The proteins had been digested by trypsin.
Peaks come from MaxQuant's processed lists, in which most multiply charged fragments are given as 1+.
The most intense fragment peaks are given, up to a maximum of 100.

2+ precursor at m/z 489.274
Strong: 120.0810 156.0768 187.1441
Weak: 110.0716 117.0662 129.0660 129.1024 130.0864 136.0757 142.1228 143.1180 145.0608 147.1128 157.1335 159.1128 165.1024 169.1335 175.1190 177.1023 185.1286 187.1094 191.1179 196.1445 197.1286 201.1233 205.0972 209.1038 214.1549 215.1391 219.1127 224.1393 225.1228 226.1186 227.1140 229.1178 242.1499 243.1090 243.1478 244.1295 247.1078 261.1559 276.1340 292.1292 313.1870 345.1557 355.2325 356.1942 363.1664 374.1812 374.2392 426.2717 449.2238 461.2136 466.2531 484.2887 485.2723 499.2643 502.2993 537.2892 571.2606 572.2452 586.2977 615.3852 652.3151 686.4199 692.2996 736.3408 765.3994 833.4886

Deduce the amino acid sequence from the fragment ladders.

The precursor at m/z 489.274 with charge 2+ has a neutral mass of 976.533 Da.

y series from the C-terminal end, starting value H2O + H+ (19.018):
y1 147.1128: +128.0950 = K
y2 261.1559: +114.0431 = N
y3 374.2392: +113.0833 = L/I
y4 502.2993: +128.0601 = Q
y5 615.3852: +113.0859 = L/I
y6 686.4199: +71.0347 = A
y7 833.4886: +147.0687 = F
Gap from the last y ion to MH+: 144.05 = a gap that may be G + S (this step gives no order)

b series, read from the N-terminus, starting from a proton (1.007):
b2 145.0608: +144.0535 = a gap that may be G + S (this step gives no order)
b3 292.1292: +147.0684 = F
b4 363.1664: +71.0372 = A

Combined: (144.0535 Da)FALQLNK. These steps give only the mass of each gap. Each L may be isoleucine.

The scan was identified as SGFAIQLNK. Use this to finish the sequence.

144.0535 = SG (calculated 144.053)
The peptide's calculated mass is 976.534 Da.

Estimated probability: 0.99
Assignments:
117.0662 a2
120.0810 imm F
129.1024 y1-H2O
130.0864 y1-NH3
145.0608 b2
147.1128 y1
157.1335 internal AI-CO
177.1023 internal GF-CO
185.1286 internal AI
191.1179 internal FA-CO
205.0972 internal GF
214.1549 internal IQ-CO
219.1127 internal FA
242.1499 internal IQ
244.1295 y2-NH3
261.1559 y2
276.1340 internal GFA
292.1292 b3
313.1870 internal AIQ
345.1557 b4-H2O
355.2325 internal IQL
356.1942 internal QLN
363.1664 b4
374.2392 y3
426.2717 internal AIQL
484.2887 y4-H2O
485.2723 y4-NH3
502.2993 y4
586.2977 b6-H2O
615.3852 y5
686.4199 y6
833.4886 y7